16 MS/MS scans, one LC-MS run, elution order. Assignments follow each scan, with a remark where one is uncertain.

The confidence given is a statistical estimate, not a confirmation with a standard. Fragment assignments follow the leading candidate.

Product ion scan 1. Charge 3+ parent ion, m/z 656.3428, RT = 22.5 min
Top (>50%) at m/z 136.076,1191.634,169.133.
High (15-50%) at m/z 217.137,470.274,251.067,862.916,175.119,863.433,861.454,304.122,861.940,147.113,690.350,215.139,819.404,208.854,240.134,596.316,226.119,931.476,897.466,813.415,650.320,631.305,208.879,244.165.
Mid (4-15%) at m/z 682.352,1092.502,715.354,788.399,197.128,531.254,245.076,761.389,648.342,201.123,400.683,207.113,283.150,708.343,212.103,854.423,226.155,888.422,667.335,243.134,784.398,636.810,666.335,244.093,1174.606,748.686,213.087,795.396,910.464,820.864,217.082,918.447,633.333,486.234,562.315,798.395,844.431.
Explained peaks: no ion series assigned
Rank 1: unknown

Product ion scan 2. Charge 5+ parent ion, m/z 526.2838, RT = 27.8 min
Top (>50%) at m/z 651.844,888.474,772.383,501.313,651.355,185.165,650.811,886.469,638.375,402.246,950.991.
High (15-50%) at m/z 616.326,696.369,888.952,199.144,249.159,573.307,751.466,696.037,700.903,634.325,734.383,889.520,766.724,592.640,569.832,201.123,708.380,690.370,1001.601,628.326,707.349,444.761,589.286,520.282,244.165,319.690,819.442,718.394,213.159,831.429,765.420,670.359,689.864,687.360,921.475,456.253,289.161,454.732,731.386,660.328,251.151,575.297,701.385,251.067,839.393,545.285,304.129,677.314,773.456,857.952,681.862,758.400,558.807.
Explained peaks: 199.144 -> b2; 289.161 -> y3; 319.690 -> y6(2+); 402.246 -> y4; 444.761 -> y8(2+); 501.313 -> y5; 569.832 -> y10(2+); 634.325 -> y17(3+); 638.375 -> y6; 651.355 -> y11(2+); 696.037 -> y19(3+); 696.369 -> y19(3+) M+1; 700.903 -> y12(2+); 734.383 -> y20(3+); 751.466 -> y7; 765.420 -> y13(2+); 772.383 -> y21(3+); 857.952 -> y15(2+); 886.469 -> y16(2+); 950.991 -> y17(2+); 1001.601 -> y9
Rank 1: VVINDGKEGGQEVYHLHIHVLGGR at M+1 - 95%

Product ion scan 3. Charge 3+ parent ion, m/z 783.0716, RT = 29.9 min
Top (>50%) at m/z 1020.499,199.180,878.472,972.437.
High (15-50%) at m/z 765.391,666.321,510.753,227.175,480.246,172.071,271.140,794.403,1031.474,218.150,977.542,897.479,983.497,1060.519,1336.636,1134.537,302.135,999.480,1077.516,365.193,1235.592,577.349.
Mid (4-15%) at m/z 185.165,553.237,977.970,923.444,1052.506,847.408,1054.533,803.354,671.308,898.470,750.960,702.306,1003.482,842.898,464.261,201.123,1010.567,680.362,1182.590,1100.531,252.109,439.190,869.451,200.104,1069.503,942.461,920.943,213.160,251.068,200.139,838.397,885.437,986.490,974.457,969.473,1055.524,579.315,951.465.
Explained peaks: 199.180 -> a2; 200.139 -> y2-18; 201.123 -> y2-17; 218.150 -> y2; 227.175 -> b2; 480.246 -> y4; 510.753 -> y9(2+); 579.315 -> y5; 680.362 -> y6; 794.403 -> y7; 897.479 -> b9; 923.444 -> y8; 1003.482 -> y9-17; 1010.567 -> b10; 1020.499 -> y9; 1060.519 -> y20(2+); 1134.537 -> y10; 1235.592 -> y11; 1336.636 -> y12
Rank 1: LIGDGAKNQLTTNPENTVFDAK at M+1 - 99%

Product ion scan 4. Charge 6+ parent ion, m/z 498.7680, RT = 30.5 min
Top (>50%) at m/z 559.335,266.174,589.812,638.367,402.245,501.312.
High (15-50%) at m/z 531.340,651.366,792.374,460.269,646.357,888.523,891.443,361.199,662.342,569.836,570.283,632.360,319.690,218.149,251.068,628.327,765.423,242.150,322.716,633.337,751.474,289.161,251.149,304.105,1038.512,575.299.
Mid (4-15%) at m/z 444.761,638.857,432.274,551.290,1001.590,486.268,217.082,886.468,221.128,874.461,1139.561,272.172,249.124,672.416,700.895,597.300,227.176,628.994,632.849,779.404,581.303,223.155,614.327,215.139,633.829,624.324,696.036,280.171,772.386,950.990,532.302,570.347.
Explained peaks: 223.155 -> int(HL-28); 251.149 -> int(HL); 280.171 -> b5(2+); 289.161 -> y3; 319.690 -> y6(2+); 361.199 -> b3; 402.245 -> y4; 432.274 -> a4; 444.761 -> y8(2+); 460.269 -> b4; 501.312 -> y5; 531.340 -> a5; 559.335 -> b5; 569.836 -> y10(2+); 628.327 -> b12-17(2+); 638.367 -> y6; 651.366 -> y11(2+); 672.416 -> b6; 696.036 -> y19(3+); 700.895 -> y12(2+); 765.423 -> y13(2+); 772.386 -> y21(3+); 886.468 -> y16(2+); 888.523 -> y8; 950.990 -> y17(2+); 1001.590 -> y9
Rank 1: GFRVVINDGKEGGQEVYHLHIHVLGGR at M+1 - 85% / GFRVVIN[Deamidated]DGKEGGQEVYHLHIHVLGGR - 10%

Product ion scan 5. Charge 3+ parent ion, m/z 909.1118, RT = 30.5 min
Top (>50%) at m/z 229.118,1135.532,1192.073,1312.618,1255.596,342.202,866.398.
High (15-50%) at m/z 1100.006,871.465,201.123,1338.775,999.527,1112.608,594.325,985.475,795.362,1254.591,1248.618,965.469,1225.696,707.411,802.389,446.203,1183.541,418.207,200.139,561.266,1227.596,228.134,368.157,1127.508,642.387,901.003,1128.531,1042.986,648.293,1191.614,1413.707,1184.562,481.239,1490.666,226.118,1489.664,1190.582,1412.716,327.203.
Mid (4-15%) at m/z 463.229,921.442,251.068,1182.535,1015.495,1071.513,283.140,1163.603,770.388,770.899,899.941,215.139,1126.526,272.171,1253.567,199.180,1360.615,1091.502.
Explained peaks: 201.123 -> a2; 229.118 -> b2; 342.202 -> b3; 418.207 -> y3; 648.293 -> y5; 795.362 -> y6; 866.398 -> y7; 921.442 -> y16(2+); 965.469 -> y8; 985.475 -> y17(2+); 1042.986 -> y18(2+); 1091.502 -> y19-17(2+); 1100.006 -> y19(2+); 1126.526 -> y20-18(2+); 1128.531 -> y9; 1135.532 -> y20(2+); 1183.541 -> y21-17(2+); 1192.073 -> y21(2+); 1248.618 -> y22(2+); 1312.618 -> y11; 1412.716 -> b13; 1413.707 -> b13 M+1
Rank 1: VEIIANDQGNRTTPSYVAFTENER at M+1 - 99%

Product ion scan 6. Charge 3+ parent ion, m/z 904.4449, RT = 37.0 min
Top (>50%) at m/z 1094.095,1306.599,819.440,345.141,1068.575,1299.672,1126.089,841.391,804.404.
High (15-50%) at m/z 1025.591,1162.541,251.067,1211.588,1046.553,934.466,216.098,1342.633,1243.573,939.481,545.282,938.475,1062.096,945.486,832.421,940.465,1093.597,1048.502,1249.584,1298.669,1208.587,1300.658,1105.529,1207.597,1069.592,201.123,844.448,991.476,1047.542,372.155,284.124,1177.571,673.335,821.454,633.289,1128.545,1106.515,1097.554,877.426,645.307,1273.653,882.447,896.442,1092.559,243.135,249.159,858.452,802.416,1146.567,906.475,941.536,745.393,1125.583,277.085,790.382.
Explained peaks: 277.085 -> b2; 372.155 -> b3-18; 545.282 -> y5; 673.335 -> y6; 745.393 -> b6; 844.448 -> b7; 877.426 -> y8; 934.466 -> y9; 945.486 -> b8; 991.476 -> y10; 1048.502 -> y11; 1105.529 -> y12; 1162.541 -> y13; 1208.587 -> y26-17(2+); 1249.584 -> y14; 1306.599 -> y15
Rank 1: EM[Oxidation]IIELVTGSSNIGSGGGGGGFQGQGQR at M+2 - 85% / something else - 15%
From protein: RRM domain-containing protein (PMEA_00018001, A0AAU9X6E0) | Position in protein: 161-188

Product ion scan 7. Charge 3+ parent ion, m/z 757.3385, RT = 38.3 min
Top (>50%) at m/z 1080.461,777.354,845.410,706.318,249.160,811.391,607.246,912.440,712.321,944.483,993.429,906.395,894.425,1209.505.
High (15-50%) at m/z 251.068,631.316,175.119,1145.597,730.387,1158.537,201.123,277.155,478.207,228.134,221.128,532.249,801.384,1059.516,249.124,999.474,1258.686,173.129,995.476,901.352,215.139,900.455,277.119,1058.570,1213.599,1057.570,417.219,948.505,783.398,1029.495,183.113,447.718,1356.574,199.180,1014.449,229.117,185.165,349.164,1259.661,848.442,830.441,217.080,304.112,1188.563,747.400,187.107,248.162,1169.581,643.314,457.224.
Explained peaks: 173.129 -> int(VT-28); 175.119 -> y1; 183.113 -> int(VT-18); 201.123 -> int(VT); 217.080 -> int(ES); 221.128 -> int(TF-28); 229.117 -> int(VE); 249.124 -> int(TF); 277.119 -> int(FE); 304.112 -> int(ESS); 349.164 -> y3; 447.718 -> b8-18(2+); 478.207 -> y4; 607.246 -> y5; 706.318 -> y6; 712.321 -> b6; 777.354 -> y7; 783.398 -> a7; 811.391 -> b7; 848.442 -> b8-64; 894.425 -> b8-18; 906.395 -> y8; 912.440 -> b8; 993.429 -> y9; 1059.516 -> b9; 1080.461 -> y10; 1209.505 -> y11; 1356.574 -> y12
Rank 1: M[+15.9949]RGFGFVTFESSEAVEEACR at M+2 - 90%

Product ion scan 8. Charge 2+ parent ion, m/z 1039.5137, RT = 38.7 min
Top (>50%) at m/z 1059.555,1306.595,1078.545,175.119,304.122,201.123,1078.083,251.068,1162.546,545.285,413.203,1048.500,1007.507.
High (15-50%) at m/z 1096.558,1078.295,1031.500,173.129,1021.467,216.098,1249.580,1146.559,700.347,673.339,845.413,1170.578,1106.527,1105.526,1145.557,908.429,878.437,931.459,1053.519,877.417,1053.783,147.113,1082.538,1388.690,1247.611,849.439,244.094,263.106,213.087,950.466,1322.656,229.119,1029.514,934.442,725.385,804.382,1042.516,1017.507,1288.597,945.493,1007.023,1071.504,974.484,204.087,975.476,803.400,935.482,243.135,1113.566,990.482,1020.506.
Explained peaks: 175.119 -> y1; 545.285 -> b6; 673.339 -> y6; 877.417 -> y8; 934.442 -> y9; 1048.500 -> y11; 1105.526 -> y12; 1106.527 -> y12 M+1; 1162.546 -> y13; 1249.580 -> y14; 1288.597 -> y15-18; 1306.595 -> y15
Rank 1: LVTGSSNIGSGGGGGGFQGQGQR - 90%
From protein: RRM domain-containing protein (PMEA_00018001, A0AAU9X6E0) | Position in protein: 166-188

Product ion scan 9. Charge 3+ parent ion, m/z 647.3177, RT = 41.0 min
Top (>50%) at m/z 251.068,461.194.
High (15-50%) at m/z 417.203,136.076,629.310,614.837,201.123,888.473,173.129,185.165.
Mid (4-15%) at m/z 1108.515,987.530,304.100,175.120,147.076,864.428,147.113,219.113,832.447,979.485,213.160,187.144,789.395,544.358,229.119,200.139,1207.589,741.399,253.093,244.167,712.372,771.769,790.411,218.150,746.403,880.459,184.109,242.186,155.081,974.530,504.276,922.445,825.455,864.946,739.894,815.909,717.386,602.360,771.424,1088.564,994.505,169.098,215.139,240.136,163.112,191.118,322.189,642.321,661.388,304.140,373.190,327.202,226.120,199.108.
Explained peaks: 147.113 -> y1; 184.109 -> a2; 200.139 -> y2-18; 201.123 -> y2-17; 218.150 -> y2; 602.360 -> y5; 717.386 -> y6; 979.485 -> y8; 1108.515 -> y9; 1207.589 -> y10
Rank 1: NPPGFAFVEFDDLRDAK at M+2 - 80% / N[Deamidated]PPGFAFVEFDDLRDAK at M+1 - 5% / something else - 15%

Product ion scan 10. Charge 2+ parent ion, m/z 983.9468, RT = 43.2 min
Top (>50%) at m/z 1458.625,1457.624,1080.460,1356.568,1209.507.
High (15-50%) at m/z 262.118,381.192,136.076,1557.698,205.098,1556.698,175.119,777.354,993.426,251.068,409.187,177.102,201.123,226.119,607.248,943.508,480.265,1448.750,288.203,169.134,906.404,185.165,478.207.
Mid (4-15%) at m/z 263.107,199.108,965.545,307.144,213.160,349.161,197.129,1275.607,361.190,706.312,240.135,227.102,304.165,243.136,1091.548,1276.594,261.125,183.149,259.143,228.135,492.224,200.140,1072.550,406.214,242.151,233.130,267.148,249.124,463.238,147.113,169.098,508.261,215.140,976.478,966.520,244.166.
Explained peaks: 175.119 -> y1; 177.102 -> a2; 201.123 -> int(VT); 205.098 -> b2; 249.124 -> int(TF); 262.118 -> b3; 304.165 -> int(GFV); 349.161 -> y3; 381.192 -> a4; 409.187 -> b4; 478.207 -> y4; 508.261 -> b5; 607.248 -> y5; 706.312 -> y6; 777.354 -> y7; 906.404 -> y8; 993.426 -> y9; 1080.460 -> y10; 1209.507 -> y11; 1356.568 -> y12; 1457.624 -> y13; 1458.625 -> y13 M+1; 1556.698 -> y14; 1557.698 -> y14 M+1
Rank 1: GFGFVTFESSEAVEEACR at M+2 - 90%

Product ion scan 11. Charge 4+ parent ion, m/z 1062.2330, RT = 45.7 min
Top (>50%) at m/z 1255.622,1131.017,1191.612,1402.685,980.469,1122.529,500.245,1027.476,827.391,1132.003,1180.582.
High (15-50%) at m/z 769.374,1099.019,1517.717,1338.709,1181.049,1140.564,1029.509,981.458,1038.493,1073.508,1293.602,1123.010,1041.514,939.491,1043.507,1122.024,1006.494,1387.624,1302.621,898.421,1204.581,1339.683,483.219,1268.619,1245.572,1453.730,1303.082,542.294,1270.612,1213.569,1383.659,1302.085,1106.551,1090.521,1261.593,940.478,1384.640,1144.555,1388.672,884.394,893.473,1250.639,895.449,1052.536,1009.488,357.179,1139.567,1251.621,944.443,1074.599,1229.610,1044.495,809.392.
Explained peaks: 357.179 -> int(LQD); 483.219 -> b5-17; 500.245 -> b5; 769.374 -> y6; 809.392 -> b8-18; 827.391 -> b8; 898.421 -> b9; 980.469 -> y17(2+); 1027.476 -> b10; 1029.509 -> y8; 1073.508 -> y19(2+); 1122.024 -> y20-18(2+); 1122.529 -> b11-18; 1131.017 -> y20(2+); 1140.564 -> b11; 1255.622 -> y10; 1268.619 -> b12; 1293.602 -> y23-17(2+); 1302.085 -> y23(2+); 1383.659 -> b13; 1402.685 -> y11; 1517.717 -> y12
Rank 1: SLGQNPTEAELQDM[Oxidation]INEVDADGNGTIDFPEFLTMM[Dioxidation]ARK - 20% / SLGQNPTEAELQDM[Oxidation]INEVDADGNGTIDFPEFLTM[Dioxidation]MARK - 20% / something else - 60%

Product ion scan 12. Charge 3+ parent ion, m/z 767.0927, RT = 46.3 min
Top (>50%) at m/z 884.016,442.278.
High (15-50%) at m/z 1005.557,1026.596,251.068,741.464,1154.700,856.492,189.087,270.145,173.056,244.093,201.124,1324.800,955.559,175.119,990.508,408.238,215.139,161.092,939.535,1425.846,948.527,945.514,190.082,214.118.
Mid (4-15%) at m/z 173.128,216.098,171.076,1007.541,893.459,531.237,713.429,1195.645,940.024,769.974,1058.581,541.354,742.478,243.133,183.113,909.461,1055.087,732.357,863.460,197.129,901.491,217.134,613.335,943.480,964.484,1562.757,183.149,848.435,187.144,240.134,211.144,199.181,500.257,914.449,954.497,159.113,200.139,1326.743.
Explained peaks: 161.092 -> a2; 171.076 -> b2-18; 173.128 -> int(SL-28); 175.119 -> y1; 183.113 -> int(SL-18); 183.149 -> int(PI-28); 187.144 -> int(LT-28); 189.087 -> b2; 197.129 -> int(VP); 200.139 -> int(KA); 201.124 -> int(SL); 211.144 -> int(PI); 214.118 -> int(VN); 215.139 -> int(LT); 216.098 -> int(NE-28); 244.093 -> int(NE); 270.145 -> b3-18; 442.278 -> y4; 500.257 -> int(PMLTG); 531.237 -> b5; 613.335 -> int(PMLTGI); 713.429 -> y14(2+); 741.464 -> y7; 769.974 -> y15(2+); 856.492 -> y8; 884.016 -> y17(2+); 939.535 -> y18-18(2+); 940.024 -> y18-17(2+); 948.527 -> y18(2+); 955.559 -> y9; 1005.557 -> y19(2+); 1026.596 -> y10; 1055.087 -> y20(2+); 1154.700 -> y11; 1324.800 -> y13; 1425.846 -> y14
Rank 1: TSVNEPMLTGIKAVDSLVPIGR at M+2 - 99%
From protein: ATP synthase subunit alpha (PMEA_00011103, A0AAU9VMV7) | Position in protein: 183-204

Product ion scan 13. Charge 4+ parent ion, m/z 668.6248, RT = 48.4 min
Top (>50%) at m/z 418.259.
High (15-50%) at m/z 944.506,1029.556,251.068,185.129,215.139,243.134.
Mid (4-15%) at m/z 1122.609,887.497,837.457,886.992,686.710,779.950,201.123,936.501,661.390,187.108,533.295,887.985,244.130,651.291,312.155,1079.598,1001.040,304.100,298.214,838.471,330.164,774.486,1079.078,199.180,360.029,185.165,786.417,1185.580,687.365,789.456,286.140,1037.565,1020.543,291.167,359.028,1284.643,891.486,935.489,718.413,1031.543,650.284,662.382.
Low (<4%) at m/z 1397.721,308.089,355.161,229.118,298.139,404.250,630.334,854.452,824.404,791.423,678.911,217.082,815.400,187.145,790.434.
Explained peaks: 185.129 -> b2; 187.108 -> y2-17; 244.130 -> int(SVG); 286.140 -> int(GID); 291.167 -> y3; 298.214 -> b3; 312.155 -> int(LES-18); 330.164 -> int(LES); 404.250 -> y4; 533.295 -> y5; 661.390 -> y6; 678.911 -> y12(2+); 686.710 -> y19(3+); 779.950 -> y14(2+); 837.457 -> y15(2+); 886.992 -> y16(2+); 887.497 -> y16(2+) M+1; 935.489 -> y17-18(2+); 944.506 -> y17(2+); 1001.040 -> y18(2+); 1020.543 -> y19-18(2+); 1029.556 -> y19(2+); 1079.078 -> y20(2+); 1122.609 -> y21(2+)
Rank 1: AILESVGIDVDSDRLDVVIKELSGK at M+1 - 99%
From protein: Large ribosomal subunit protein P2 (pdam_00016913, A0A3M6UKY9) | Position in protein: 25-49

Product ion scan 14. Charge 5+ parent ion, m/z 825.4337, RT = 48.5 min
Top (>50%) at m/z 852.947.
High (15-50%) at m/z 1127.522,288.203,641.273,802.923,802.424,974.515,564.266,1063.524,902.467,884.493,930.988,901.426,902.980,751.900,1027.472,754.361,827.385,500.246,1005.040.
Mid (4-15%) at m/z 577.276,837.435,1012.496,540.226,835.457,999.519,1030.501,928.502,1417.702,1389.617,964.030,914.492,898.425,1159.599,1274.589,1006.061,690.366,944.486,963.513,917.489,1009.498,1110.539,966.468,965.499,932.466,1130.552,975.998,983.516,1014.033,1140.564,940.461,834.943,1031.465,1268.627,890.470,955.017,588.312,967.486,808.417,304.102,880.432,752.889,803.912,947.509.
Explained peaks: 288.203 -> y2; 588.312 -> y5; 751.900 -> y13(2+); 802.424 -> y14(2+); 802.923 -> y14(2+) M+1; 834.943 -> b15(2+); 852.947 -> y15(2+); 884.493 -> b16(2+); 902.467 -> y16(2+); 930.988 -> y17(2+); 955.017 -> b18-17(2+); 963.513 -> b18(2+); 965.499 -> y9-18; 974.515 -> y18(2+); 983.516 -> y9; 1005.040 -> b19-18(2+); 1014.033 -> b19(2+); 1159.599 -> b22(2+)
Rank 1: TLKLTTPTYGDLNHLVSATM[+15.9949]SGVTTCLRFPGQLNADLR at M+2 - 90%

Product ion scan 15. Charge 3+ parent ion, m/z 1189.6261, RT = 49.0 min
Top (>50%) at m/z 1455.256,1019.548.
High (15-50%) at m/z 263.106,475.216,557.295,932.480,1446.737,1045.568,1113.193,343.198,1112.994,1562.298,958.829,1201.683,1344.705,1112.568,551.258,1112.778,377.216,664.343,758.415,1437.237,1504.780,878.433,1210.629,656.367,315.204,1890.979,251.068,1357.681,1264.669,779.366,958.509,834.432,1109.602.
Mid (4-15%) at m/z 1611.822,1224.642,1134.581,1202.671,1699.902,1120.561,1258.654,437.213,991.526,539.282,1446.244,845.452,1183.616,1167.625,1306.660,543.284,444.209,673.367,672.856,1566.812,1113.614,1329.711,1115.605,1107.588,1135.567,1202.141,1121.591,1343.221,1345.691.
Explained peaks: 315.204 -> a4; 343.198 -> b4; 377.216 -> y3; 475.216 -> y4-17; 539.282 -> b6-18; 557.295 -> b6; 656.367 -> b7; 664.343 -> y13-17(2+); 672.856 -> y13(2+); 834.432 -> y8; 1019.548 -> y10; 1045.568 -> b22-17(2+); 1113.614 -> y22(2+); 1134.581 -> y11; 1264.669 -> b26-18(2+); 1344.705 -> y13; 1446.244 -> y29-18(2+); 1446.737 -> y29-17(2+); 1455.256 -> y29(2+); 1504.780 -> y30(2+); 1562.298 -> y31(2+); 1611.822 -> y32(2+); 1699.902 -> y17
Rank 1: TGAIVDVPVGEGMLGRVVDALGNPIDGKGTLADTTR at M+2 - 90%
From protein: ATP synthase subunit alpha (PMEA_00011103, A0AAU9VMV7) | Position in protein: 134-169

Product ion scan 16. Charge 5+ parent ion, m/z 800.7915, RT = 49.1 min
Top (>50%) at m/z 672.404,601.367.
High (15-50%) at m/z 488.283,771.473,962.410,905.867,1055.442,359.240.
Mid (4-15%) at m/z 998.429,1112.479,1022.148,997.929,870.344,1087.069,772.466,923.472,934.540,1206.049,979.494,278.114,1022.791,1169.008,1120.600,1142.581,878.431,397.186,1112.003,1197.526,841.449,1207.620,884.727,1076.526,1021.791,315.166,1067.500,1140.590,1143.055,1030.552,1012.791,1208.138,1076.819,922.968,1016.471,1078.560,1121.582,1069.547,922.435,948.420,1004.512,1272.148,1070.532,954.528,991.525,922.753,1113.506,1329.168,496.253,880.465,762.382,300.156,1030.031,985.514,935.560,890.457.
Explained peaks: 278.114 -> b3; 300.156 -> int(DAI); 315.166 -> int(GKE); 359.240 -> y3; 488.283 -> y4; 601.367 -> y5; 672.404 -> y6; 771.473 -> y7; 870.344 -> b15(2+); 905.867 -> b16(2+); 934.540 -> y8; 962.410 -> b17(2+); 997.929 -> b18(2+); 998.429 -> b18(2+) M+1; 1055.442 -> b19(2+); 1120.600 -> y10; 1169.008 -> b21(2+); 1197.526 -> b22(2+); 1329.168 -> y25-17(2+)
Rank 1: GYGFVEFDDHRDADDAIADLNGKELLGEYVALELAR at M+3 - 80% / GYGFVEFDDHRDADDAIADLN[Deamidated]GKELLGEYVALELAR at M+2 - 10%

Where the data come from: The sample was prepared from Pocillopora acuta. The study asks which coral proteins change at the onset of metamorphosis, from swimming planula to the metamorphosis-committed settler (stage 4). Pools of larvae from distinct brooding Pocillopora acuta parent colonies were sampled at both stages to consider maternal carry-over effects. Pools of 10 larvae extracted with TFA and neutralised with Tris, reduced (TCEP), alkylated (chloroacetamide), trypsin-digested and C18-desalted. NanoLC on CSH C18 with a 45 min gradient, Q Exactive HF, positive ESI, Top20 DDA. Recorded for this sample: material: whole larvae (pool of 10); time: planula larva. enzyme=trypsin. The measurements used Q Exactive HF as the mass spectrometer and HCD for fragmentation.